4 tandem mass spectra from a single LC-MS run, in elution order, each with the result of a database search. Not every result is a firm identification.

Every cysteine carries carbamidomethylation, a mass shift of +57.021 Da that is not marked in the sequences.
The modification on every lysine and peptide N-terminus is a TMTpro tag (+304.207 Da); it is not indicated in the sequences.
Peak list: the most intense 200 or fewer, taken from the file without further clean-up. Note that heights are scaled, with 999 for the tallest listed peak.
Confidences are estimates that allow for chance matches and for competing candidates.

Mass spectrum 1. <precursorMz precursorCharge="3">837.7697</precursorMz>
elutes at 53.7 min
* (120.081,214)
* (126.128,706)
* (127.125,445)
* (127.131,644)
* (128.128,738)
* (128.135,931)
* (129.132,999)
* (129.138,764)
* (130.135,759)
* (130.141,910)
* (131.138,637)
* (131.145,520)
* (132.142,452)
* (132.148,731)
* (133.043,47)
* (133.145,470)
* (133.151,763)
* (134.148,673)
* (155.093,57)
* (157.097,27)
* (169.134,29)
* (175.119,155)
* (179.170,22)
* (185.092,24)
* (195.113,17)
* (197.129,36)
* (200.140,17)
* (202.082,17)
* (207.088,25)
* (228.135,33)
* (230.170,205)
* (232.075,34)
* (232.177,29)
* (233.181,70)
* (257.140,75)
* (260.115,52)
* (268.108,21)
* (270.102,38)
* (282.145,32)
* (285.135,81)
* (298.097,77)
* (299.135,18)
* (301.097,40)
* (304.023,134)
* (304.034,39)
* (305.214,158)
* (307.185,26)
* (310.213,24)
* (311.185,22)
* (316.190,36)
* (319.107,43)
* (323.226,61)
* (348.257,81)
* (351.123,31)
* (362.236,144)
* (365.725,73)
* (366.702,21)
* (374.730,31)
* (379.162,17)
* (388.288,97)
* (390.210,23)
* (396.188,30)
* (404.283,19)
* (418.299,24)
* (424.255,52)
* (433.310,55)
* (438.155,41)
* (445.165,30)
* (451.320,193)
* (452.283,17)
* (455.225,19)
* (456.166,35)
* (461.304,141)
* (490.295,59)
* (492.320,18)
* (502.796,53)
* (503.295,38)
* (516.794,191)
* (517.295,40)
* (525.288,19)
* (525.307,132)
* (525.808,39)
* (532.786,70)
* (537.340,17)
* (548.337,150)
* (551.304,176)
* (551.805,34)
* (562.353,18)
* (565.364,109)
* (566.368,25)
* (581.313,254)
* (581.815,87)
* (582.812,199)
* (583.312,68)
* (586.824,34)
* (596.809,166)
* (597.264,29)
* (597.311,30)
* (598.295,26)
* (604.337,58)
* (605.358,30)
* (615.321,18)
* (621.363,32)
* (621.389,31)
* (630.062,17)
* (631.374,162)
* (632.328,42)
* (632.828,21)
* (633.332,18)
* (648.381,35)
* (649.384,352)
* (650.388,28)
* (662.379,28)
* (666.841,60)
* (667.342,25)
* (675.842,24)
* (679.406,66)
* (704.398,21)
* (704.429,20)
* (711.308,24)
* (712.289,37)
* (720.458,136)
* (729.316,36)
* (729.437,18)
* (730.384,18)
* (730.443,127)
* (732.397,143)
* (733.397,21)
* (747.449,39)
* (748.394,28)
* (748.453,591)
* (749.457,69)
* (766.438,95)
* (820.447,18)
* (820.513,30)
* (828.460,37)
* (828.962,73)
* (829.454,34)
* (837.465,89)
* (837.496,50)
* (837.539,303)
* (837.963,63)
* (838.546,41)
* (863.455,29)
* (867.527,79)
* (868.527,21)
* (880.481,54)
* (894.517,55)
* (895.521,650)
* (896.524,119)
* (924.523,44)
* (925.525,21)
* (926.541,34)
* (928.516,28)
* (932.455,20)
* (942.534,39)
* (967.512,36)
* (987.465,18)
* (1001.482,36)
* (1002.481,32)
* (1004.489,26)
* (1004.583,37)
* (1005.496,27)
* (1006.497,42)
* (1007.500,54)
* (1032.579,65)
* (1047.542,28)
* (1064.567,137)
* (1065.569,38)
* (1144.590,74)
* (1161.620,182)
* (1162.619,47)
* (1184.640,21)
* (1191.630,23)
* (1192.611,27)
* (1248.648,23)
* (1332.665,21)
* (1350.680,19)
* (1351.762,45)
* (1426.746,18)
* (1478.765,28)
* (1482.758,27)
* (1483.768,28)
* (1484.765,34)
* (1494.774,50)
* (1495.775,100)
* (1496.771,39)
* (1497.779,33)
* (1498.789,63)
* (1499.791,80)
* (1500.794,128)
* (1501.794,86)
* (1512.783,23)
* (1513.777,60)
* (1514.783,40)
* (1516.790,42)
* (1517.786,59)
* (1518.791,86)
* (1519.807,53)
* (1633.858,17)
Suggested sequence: GVSTVFHCASPPSNSNNK (99%)
Neutral mass: 2510.287 Da
Residues whose order the peaks leave open: none
Ions assigned: 129.132 reporter, 128.135 reporter, 130.141 reporter, 129.138 reporter, 133.151 reporter, 130.135 reporter, 128.128 reporter, 132.148 reporter, 126.128 reporter, 134.148 reporter, 895.521 b6, 127.131 reporter, 131.138 reporter, 748.453 b5, 131.145 reporter, 133.145 reporter, 132.142 reporter, 127.125 reporter, 649.384 b4, 581.313 y8^2+, 120.081 imm(F), 451.320 y1, 516.794 b7^2+, 1161.620 y8, 596.809 b8^2+, 631.374 b4-18, 305.214 tag ion, 548.337 b3, 362.236 b1, 461.304 b2, 1064.567 y7, 720.458 a5, 730.443 b5-18, 896.524 b6 M+1, 565.364 y2, 766.438 y4, 581.815 y8^2+ M+1, 285.135 int. FH, 867.527 a6, 298.097 int. HC, 257.140 int. FH-28, 1144.590 y8-17, 532.786 y7^2+, 749.457 b5 M+1, 679.406 y3, 1032.579 b7, 666.841 b10-18^2+, 433.310 a2, 880.481 y5, 133.043 imm(C(cam)), 1162.619 y8 M+1, 319.107 int. CAS, 632.328 b9^2+, 517.295 b7^2+ M+1, 301.097 int. CAS-18, 1065.569 y7 M+1, 270.102 int. HC-28, 1004.583 a7, 967.512 y6, 456.166 int. HCAS, 232.075 int. CA, 282.145 int. SPP, 621.389 a4, 597.311 b8^2+ M+1, 445.165 int. FHC, 396.188 int. PPSN, 597.264 int. PPSNSN, 863.455 y5-17, 662.379 y3-17, 1047.542 y7-17, 650.388 b4 M+1, 1192.611 b8, 157.097 int. SP-28, 566.368 y2 M+1, 667.342 b10-18^2+ M+1, 185.092 int. SP, 675.842 b10^2+, 1248.648 y9, 868.527 a6 M+1, 1332.665 b10-18, 632.828 b9^2+ M+1, 1350.680 b10, 299.135 int. PSN, 633.332 b9^2+ M+2, 202.082 int. SN, 195.113 int. PP

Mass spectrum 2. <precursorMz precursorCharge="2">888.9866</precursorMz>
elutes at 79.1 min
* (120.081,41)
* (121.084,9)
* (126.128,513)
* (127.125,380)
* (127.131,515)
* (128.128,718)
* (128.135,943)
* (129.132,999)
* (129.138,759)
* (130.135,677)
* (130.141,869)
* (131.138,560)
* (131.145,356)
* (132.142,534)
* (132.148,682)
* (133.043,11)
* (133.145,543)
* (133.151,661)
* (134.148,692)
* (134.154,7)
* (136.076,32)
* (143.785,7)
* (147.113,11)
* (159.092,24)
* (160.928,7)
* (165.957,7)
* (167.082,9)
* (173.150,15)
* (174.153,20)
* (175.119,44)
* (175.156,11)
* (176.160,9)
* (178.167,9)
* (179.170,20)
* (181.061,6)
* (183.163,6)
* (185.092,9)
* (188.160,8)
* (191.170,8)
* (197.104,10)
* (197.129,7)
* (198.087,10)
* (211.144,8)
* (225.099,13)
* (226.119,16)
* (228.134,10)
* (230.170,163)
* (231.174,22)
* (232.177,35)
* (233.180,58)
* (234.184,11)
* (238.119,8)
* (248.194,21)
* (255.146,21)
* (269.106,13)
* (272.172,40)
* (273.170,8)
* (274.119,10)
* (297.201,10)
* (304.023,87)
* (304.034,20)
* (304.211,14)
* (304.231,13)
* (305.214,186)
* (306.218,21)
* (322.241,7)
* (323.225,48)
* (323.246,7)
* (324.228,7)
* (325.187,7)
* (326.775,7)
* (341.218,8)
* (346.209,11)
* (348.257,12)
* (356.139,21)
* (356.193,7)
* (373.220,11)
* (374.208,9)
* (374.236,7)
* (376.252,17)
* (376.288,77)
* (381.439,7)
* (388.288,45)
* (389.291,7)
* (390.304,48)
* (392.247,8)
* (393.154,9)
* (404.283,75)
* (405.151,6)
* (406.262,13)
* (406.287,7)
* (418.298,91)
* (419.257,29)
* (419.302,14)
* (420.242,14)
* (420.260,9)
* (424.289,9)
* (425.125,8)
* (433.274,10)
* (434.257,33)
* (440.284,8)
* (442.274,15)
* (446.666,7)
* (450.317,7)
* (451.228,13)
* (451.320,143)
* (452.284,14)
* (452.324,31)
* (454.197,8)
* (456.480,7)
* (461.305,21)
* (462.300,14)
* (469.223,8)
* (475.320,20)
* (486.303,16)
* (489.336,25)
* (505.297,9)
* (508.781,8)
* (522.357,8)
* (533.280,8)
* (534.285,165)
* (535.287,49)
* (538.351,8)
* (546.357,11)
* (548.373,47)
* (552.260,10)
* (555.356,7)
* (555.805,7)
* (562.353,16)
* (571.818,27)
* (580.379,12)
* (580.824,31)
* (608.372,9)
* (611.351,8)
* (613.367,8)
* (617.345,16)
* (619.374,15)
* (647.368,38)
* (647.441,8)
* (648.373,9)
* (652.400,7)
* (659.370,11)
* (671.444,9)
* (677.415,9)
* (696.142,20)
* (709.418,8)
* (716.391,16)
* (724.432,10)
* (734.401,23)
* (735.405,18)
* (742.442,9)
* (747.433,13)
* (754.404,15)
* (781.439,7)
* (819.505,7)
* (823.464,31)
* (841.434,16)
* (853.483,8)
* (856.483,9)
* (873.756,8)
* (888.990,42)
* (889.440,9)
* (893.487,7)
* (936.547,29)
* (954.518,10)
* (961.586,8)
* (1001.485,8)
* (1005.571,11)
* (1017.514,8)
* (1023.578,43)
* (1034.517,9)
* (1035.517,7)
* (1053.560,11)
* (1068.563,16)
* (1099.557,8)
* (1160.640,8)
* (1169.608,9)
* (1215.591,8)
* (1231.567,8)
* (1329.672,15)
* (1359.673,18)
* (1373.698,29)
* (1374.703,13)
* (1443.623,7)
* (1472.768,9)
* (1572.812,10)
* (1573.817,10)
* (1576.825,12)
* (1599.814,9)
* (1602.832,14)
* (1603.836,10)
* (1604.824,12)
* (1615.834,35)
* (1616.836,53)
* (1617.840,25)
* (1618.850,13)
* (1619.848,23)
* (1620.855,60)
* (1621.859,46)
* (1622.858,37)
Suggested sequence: VGFTNISHMLTPR (90%)
Neutral mass: 1775.959 Da
Residues whose order the peaks leave open: none
Ions assigned: 129.132 reporter, 128.135 reporter, 130.141 reporter, 129.138 reporter, 128.128 reporter, 134.148 reporter, 132.148 reporter, 130.135 reporter, 133.151 reporter, 131.138 reporter, 133.145 reporter, 132.142 reporter, 127.131 reporter, 126.128 reporter, 127.125 reporter, 131.145 reporter, 305.214 tag ion, 376.288 a1, 404.283 b1, 175.119 y1, 1023.578 b7, 888.990 precursor^2+, 120.081 imm(F), 272.172 y2, 580.824 b8^2+, 823.464 b5, 1373.698 y12, 936.547 b6, 571.818 b8-18^2+, 255.146 y2-17, 461.305 b2, 306.218 tag ion M+1, 356.139 int. SHM, 617.345 y5, 841.434 y7, 1068.563 y9, 486.303 y4, 754.404 y6, 1374.703 y12 M+1, 580.379 a3, 1005.571 b7-18, 373.220 y3, 954.518 y8, 608.372 b3, 1169.608 y10, 121.084 imm(F) M+1, 709.418 b4, 1160.640 b8, 469.223 int. ISHM, 356.193 y3-17, 134.154 reporter

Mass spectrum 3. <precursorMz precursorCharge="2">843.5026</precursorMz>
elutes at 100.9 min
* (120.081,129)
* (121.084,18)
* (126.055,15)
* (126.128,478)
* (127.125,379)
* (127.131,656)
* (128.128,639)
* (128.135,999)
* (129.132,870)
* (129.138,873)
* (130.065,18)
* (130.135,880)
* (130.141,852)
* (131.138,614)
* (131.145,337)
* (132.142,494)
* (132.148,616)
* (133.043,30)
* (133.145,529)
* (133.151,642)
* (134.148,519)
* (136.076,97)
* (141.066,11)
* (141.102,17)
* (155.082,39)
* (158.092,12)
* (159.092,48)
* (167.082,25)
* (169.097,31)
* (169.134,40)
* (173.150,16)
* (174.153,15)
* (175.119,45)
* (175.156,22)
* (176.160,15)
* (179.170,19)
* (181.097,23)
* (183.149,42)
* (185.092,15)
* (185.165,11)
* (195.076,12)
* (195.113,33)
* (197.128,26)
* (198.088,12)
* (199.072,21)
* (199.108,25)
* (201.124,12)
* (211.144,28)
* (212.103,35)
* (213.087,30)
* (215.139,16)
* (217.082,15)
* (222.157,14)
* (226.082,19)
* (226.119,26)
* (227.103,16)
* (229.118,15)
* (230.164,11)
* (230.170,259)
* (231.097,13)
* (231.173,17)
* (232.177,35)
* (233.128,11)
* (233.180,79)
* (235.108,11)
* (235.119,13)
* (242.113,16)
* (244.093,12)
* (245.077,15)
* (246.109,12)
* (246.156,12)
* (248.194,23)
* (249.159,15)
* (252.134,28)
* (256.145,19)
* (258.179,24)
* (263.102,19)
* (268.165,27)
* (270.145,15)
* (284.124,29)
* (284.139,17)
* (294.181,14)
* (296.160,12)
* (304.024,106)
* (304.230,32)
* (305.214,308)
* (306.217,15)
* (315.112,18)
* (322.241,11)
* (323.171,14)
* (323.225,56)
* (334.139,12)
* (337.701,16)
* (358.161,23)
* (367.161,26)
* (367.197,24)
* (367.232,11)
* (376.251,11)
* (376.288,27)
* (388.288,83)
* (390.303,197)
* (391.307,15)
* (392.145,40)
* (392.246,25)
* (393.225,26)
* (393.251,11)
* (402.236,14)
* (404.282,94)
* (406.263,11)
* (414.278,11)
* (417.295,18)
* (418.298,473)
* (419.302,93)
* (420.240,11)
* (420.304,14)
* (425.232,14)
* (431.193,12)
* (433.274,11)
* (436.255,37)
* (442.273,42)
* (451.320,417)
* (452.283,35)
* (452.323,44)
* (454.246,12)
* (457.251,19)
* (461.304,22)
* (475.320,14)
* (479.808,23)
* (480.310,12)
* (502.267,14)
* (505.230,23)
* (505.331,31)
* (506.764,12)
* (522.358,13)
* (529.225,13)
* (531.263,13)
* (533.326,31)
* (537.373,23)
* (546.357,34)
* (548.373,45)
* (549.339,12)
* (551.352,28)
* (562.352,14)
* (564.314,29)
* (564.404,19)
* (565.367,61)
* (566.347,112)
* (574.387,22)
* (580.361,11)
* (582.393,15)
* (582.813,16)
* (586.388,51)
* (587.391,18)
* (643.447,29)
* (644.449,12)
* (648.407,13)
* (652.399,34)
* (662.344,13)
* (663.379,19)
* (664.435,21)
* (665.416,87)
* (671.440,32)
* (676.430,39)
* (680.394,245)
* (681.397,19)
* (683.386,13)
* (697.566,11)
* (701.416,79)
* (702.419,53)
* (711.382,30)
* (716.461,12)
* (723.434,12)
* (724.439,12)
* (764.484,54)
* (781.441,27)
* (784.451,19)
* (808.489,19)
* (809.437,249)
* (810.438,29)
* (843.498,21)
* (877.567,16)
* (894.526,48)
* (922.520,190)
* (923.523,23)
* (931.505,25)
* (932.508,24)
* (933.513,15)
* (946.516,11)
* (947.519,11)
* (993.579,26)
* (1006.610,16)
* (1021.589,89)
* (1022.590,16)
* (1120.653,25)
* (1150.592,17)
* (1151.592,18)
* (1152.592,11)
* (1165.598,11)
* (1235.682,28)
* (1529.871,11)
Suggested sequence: LFDELVVDK (99%)
Neutral mass: 1684.991 Da
Residues whose order the peaks leave open: none
Ions assigned: 128.135 reporter, 130.135 reporter, 129.138 reporter, 129.132 reporter, 130.141 reporter, 127.131 reporter, 133.151 reporter, 128.128 reporter, 132.148 reporter, 131.138 reporter, 133.145 reporter, 134.148 reporter, 132.142 reporter, 126.128 reporter, 418.298 b1, 451.320 y1, 127.125 reporter, 131.145 reporter, 305.214 tag ion, 809.437 b4, 680.394 b3, 390.303 a1, 922.520 b5, 120.081 imm(F), 566.347 y2, 419.302 b1 M+1, 1021.589 b6, 665.416 y3, 565.367 b2, 764.484 y4, 894.526 a5, 452.323 y1 M+1, 392.145 int. FDE, 652.399 a3, 810.438 b4 M+1, 1235.682 b8, 781.441 a4, 1120.653 b7, 537.373 a2, 923.523 b5 M+1, 505.230 int. FDEL, 358.161 int. DEL, 843.498 precursor^2+, 681.397 b3 M+1, 263.102 int. FD, 121.084 imm(F) M+1, 1006.610 y6, 877.567 y5, 1022.590 b6 M+1, 217.082 int. DE-28, 391.307 a1 M+1, 306.217 tag ion M+1, 245.077 int. DE, 420.304 b1 M+2, 235.108 int. FD-28

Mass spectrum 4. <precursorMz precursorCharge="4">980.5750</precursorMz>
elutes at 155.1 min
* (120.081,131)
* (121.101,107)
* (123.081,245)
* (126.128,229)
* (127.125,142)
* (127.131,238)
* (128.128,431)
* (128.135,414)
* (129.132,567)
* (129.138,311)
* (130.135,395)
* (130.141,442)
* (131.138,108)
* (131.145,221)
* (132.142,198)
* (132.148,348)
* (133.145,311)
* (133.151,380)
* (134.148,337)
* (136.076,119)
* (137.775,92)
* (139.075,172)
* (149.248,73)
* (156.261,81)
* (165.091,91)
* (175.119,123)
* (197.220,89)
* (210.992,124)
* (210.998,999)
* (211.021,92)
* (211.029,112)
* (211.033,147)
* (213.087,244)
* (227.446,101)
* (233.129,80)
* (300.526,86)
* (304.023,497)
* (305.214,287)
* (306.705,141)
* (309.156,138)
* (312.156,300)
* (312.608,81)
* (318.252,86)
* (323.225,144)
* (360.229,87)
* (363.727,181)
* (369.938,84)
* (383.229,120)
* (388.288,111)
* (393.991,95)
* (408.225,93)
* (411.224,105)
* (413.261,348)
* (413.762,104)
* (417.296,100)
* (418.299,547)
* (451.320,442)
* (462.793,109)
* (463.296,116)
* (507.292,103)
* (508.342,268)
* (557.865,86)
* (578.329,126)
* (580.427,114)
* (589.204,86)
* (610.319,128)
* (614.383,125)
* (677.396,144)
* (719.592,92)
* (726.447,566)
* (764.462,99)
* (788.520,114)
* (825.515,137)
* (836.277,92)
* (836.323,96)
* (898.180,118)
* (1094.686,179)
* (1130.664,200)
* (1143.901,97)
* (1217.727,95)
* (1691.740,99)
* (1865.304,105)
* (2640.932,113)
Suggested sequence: LPPNVVAVPDVVQAATGADILVFVVPHQFIGK (60%)
Neutral mass: 3918.271 Da
Ions assigned: 129.132 reporter, 726.447 b4, 418.299 b1, 451.320 y1, 130.141 reporter, 128.128 reporter, 128.135 reporter, 130.135 reporter, 133.151 reporter, 132.148 reporter, 134.148 reporter, 129.138 reporter, 133.145 reporter, 312.156 int. VPD, 305.214 tag ion, 508.342 y2, 127.131 reporter, 126.128 reporter, 131.145 reporter, 1130.664 y7, 132.142 reporter, 1094.686 b8, 127.125 reporter, 309.156 int. PPN, 825.515 b5, 120.081 imm(F), 610.319 int. PDVVQA, 578.329 int. PPNVVA, 131.138 reporter, 411.224 int. VPDV, 507.292 int. PPNVV, 408.225 int. PPNV, 360.229 int. LVF

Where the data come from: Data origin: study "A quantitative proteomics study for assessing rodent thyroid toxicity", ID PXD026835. The analysed material came from Rattus norvegicus. Conditions of this sample: strain: Wistar (RjHan:WI), male; material: liver; fraction: 1. Enzyme: trypsin. For these measurements the instrument was Q Exactive HF and fragmentation was done by HCD.